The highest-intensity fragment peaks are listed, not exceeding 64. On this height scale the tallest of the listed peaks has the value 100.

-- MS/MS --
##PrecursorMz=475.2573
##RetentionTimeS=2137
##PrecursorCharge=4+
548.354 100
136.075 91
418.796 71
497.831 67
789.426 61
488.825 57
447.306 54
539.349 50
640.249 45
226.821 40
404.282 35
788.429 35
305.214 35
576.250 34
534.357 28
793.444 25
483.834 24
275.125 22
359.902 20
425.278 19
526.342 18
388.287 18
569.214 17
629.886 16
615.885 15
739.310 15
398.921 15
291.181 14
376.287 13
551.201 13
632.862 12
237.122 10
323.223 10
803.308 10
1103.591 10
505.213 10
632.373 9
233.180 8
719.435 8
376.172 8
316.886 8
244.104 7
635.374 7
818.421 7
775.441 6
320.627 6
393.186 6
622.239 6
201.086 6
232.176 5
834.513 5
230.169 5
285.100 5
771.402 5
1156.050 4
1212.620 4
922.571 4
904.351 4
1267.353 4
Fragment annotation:
569.214 → y4
640.249 → y5 +A
320.627 → y5++
803.308 → y6 +Y
404.282 → b1 +[TMTpro]-V
418.796 → b2++ +K[TMTpro]
447.306 → b3++ +G
497.831 → b4++ +T
548.354 → b5++ +T
629.886 → b6++ +Y
275.125 → y2-H2O
376.172 → y3-CH4SO
505.213 → y4-CH4SO
551.201 → y4-H2O
576.250 → y5-CH4SO
622.239 → y5-H2O
739.310 → y6-CH4SO
488.825 → b4-H2O++
539.349 → b5-H2O++
376.287 → a1
201.086 → internal AE
285.100 → internal M[Oxidation]H
136.075 → imm(Y)
305.214 → intact tag
First choice: [TMTpro]-VK[TMTpro]GTTYAEM[Oxidation]HH - secure, 99%
Modified residues: a TMTpro tag on the N-terminus, a TMTpro tag on K2 and oxidation on M9; Error: -0.6 ppm; Backbone bonds with an ion: 7 of 10; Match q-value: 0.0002; Protein's organism: Bdellovibrio bacteriovorus; Measured neutral mass: 1897.000 Da; Stretches of unproven order: E8-H11

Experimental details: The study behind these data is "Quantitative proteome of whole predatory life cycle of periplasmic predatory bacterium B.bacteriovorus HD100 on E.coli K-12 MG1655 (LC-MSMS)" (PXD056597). Organism: Bdellovibrio bacteriovorus HD100. Experimental condition: strain: HD100 and K-12 MG1655; material: cell pellet; genotype: wild type; medium: Ca/HEPES buffer. Cleaved with trypsin. Tandem mass spectra were obtained on Orbitrap Fusion Lumos.